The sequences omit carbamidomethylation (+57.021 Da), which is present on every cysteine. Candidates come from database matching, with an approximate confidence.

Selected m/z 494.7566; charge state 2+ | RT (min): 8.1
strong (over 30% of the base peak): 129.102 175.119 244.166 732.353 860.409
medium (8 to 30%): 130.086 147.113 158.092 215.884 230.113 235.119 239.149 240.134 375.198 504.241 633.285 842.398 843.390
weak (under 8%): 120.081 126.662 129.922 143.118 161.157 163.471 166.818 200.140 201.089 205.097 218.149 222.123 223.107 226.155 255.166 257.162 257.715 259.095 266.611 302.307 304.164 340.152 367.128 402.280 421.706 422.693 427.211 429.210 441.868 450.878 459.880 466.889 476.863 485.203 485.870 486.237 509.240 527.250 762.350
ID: KQVEEAER
Confidence: 99%
Mods: none | Monoisotopic mass: 987.4985 Da | Explained intensity: 49% | Bonds covered: 7 of 7 | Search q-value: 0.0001 | Source protein: Plectin (Plec, Q9QXS1) | Precursor neutral mass: 987.499 Da | Order taken from the database: none
Fragment ions: 175.119: y1; 304.164: y2; 375.198: y3; 504.241: y4; 633.285: y5; 732.353: y6; 860.409: y7; 257.162: b2; 158.092: y1-NH3; 842.398: y7-H2O; 843.390: y7-NH3; 421.706: y7-H2O 2+; 239.149: b2-H2O; 240.134: b2-NH3; 486.237: p-NH3 2+; 201.089: internal-EA; 259.095: internal-EE

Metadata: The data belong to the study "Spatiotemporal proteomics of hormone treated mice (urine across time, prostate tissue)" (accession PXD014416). The sample material stems from Mus musculus. Conditions of this sample: material: prostate; treatment: untreated; time: 8 weeks. Proteins were subjected to digestion with trypsin. Precursors were fragmented using HCD; instrument: Q Exactive.